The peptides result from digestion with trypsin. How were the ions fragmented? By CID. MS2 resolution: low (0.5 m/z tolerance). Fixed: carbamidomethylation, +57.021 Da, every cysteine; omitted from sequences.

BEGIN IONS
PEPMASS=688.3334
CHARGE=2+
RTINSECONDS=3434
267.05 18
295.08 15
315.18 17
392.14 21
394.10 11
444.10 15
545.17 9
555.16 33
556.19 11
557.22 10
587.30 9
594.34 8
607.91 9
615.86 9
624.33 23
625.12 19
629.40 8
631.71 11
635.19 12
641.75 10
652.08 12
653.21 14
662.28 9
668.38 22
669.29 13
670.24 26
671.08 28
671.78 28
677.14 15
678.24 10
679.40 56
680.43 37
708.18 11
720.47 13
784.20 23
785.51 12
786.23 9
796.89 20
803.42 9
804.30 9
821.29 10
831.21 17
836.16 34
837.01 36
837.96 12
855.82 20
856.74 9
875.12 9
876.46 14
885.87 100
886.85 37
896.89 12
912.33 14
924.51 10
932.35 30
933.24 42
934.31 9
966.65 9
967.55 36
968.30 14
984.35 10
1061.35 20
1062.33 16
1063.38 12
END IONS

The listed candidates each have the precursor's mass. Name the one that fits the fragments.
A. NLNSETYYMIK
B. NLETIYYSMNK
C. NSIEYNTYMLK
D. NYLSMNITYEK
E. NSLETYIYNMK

The answer is E. Compare the matched b and y ions: 1 for A, 3 for B, 6 for C, 3 for D and 14 for E.

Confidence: high, 99%
Assignments: 392.14 (y3), 555.16 (y4), 668.38 (y5), 831.21 (y6), 932.35 (y7), 1061.35 (y8), 315.18 (b3), 444.10 (b4), 545.17 (b5), 708.18 (b6), 821.29 (b7), 984.35 (b8), 804.30 (b7-NH3), 679.40 (precursor-H2O^2+), 556.19 (y4 isotope), 669.29 (y5 isotope), 1062.33 (y8 isotope)